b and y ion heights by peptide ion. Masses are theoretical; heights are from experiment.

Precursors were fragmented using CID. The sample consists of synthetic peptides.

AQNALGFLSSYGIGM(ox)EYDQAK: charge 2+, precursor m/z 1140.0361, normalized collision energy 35
[346.208,2] y3
[385.183,3] b4
[461.235,7] y4
[498.267,5] b5
[555.289,2] b6
[564.255,1] y10^2+
[624.299,9] y5
[645.787,1] y11^2+
[689.303,1] y12^2+
[702.357,6] b7
[732.819,1] y13^2+
[753.341,12] y6
[789.361,1] y14^2+
[815.441,16] b8
[862.895,1] y15^2+
[891.406,1] y16^2+
[900.377,13] y7
[902.473,11] b9
[957.398,100] y8
[989.505,6] b10
[1070.482,19] y9
[1127.504,65] y10
[1152.568,6] b11
[1209.590,7] b12
[1290.567,39] y11
[1322.674,31] b13
[1377.599,47] y12
[1379.695,7] b14
[1464.631,89] y13
[1526.731,5] b15
[1577.715,39] y14
[1655.773,5] b16
[1724.784,12] y15
[1781.805,39] y16
[1818.837,5] b17
[1894.889,9] y17
[1933.864,5] b18
[1965.926,2] y18

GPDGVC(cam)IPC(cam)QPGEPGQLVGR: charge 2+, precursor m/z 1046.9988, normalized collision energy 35
[327.130,1] b4
[331.209,1] y3
[426.198,2] b5
[444.293,2] y4
[505.275,1] y10^2+
[569.304,1] y11^2+
[572.352,1] y5
[586.229,3] b6
[629.373,1] y6
[649.320,1] y12^2+
[697.846,5] y13^2+
[699.313,18] b7
[726.426,43] y7
[754.388,1] y14^2+
[796.366,1] b8
[834.403,2] y15^2+
[855.468,2] y8
[912.448,5] y17^2+
[912.490,5] y9
[956.396,2] b9
[969.962,1] y18^2+
[1009.543,41] y10
[1018.488,1] y19^2+
[1084.455,10] b10
[1137.601,4] y11
[1181.508,1] b11
[1238.529,1] b12
[1297.632,3] y12
[1367.572,18] b13
[1394.685,100] y13
[1464.625,1] b14
[1507.769,7] y14
[1521.646,1] b15
[1649.705,1] b16
[1667.799,6] y15
[1762.789,1] b17
[1766.868,1] y16
[1823.889,1] y17
[1861.857,3] b18
[1918.879,1] b19
[1938.916,1] y18

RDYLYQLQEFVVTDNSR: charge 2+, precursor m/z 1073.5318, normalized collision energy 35
[376.194,49] y3
[435.199,2] b3
[469.241,1] y8^2+
[491.221,4] y4
[533.762,1] y9^2+
[548.283,5] b4
[592.269,8] y5
[605.299,1] b9^2+
[654.333,1] y11^2+
[678.833,1] b10^2+
[691.337,9] y6
[711.346,8] b5
[718.362,1] y12^2+
[728.367,2] b11^2+
[790.405,6] y7
[799.894,1] y13^2+
[828.425,1] b13^2+
[839.405,12] b6
[856.436,1] y14^2+
[885.938,1] b14^2+
[937.474,39] y8
[952.489,13] b7
[986.476,3] b16^2+
[995.481,2] y16^2+
[1066.516,8] y9
[1080.547,8] b8
[1194.575,11] y10
[1209.590,37] b9
[1307.659,15] y11
[1356.658,13] b10
[1435.718,9] y12
[1455.727,22] b11
[1554.795,22] b12
[1598.781,10] y13
[1655.843,7] b13
[1711.865,4] y14
[1770.870,100] b14
[1874.928,29] y15
[1884.913,4] b15
[1971.945,6] b16
[1989.955,9] y16

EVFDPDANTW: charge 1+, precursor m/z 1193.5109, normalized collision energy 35
[376.187,1] b3
[491.214,5] b4
[491.225,5] y4
[588.266,1] b5
[703.293,77] b6
[703.305,77] y6
[774.330,51] b7
[818.332,36] y7
[888.373,33] b8
[965.400,34] y8
[989.421,100] b9

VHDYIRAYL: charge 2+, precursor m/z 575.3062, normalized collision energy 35
[237.135,43] b2
[295.165,1] y2
[314.658,1] b5^2+
[318.197,1] y5^2+
[352.162,14] b3
[366.202,1] y3
[392.709,2] b6^2+
[428.227,7] b7^2+
[509.759,54] b8^2+
[515.225,4] b4
[522.303,9] y4
[525.772,79] y8^2+
[628.309,4] b5
[635.388,11] y5
[784.410,3] b6
[798.451,24] y6
[855.447,5] b7
[913.478,100] y7
[1018.510,3] b8
[1050.537,1] y8

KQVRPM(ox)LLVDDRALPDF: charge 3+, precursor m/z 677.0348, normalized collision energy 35
[257.161,1] b2
[281.113,3] y2
[305.195,1] b5^2+
[356.229,1] b3
[378.166,28] y3
[417.211,1] y7^2+
[435.255,2] b7^2+
[491.797,8] b8^2+
[512.330,4] b4
[524.259,1] y9^2+
[541.331,8] b9^2+
[562.287,1] y5
[580.801,2] y10^2+
[598.845,11] b10^2+
[609.383,1] b5
[637.343,1] y11^2+
[656.358,19] b11^2+
[718.388,4] y6
[734.409,1] b12^2+
[756.419,1] b6
[759.387,1] y13^2+
[769.927,5] b13^2+
[826.469,100] b14^2+
[833.415,12] y7
[837.438,4] y14^2+
[869.503,4] b7
[886.972,22] y15^2+
[932.509,23] b16^2+
[948.442,10] y8
[951.001,69] y16^2+
[982.587,1] b8
[1047.510,9] y9
[1081.655,1] b9
[1160.595,1] y10
[1196.682,1] b10
[1273.679,1] y11
[1311.709,1] b11
[1420.714,1] y12
[1517.767,1] y13

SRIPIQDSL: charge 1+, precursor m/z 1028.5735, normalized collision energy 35
[357.224,2] b3
[454.277,7] b4
[462.219,2] y4
[567.361,3] b5
[575.304,1] y5
[672.356,10] y6
[695.420,4] b6
[785.440,5] y7
[810.447,100] b7
[897.479,4] b8
[941.541,1] y8

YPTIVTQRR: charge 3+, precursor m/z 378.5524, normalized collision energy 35
[166.114,1] y2^2+
[175.119,2] y1
[230.143,1] y3^2+
[261.123,19] b2
[280.667,1] y4^2+
[330.201,7] y5^2+
[331.220,3] y2
[362.171,1] b3
[386.743,13] y6^2+
[437.267,74] y7^2+
[459.279,1] y3
[475.255,1] b4
[480.269,1] b8^2+
[485.793,100] y8^2+
[560.326,1] y4
[574.324,1] b5
[659.395,1] y5
[675.371,1] b6
[873.526,1] y7

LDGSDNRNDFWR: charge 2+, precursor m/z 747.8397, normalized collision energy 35
[229.118,1] b2
[286.140,1] b3
[361.198,1] y2
[373.172,1] b4
[379.675,1] b7^2+
[447.222,1] y6^2+
[488.199,1] b5
[494.210,1] b9^2+
[504.244,28] y7^2+
[508.267,21] y3
[561.757,2] y8^2+
[567.744,1] b10^2+
[602.242,1] b6
[605.273,1] y9^2+
[623.294,1] y4
[633.784,100] y10^2+
[660.784,1] b11^2+
[691.298,1] y11^2+
[737.337,2] y5
[758.343,1] b7
[872.386,1] b8
[893.438,1] y6
[987.413,16] b9
[1007.481,1] y7
[1134.481,2] b10
[1320.560,2] b11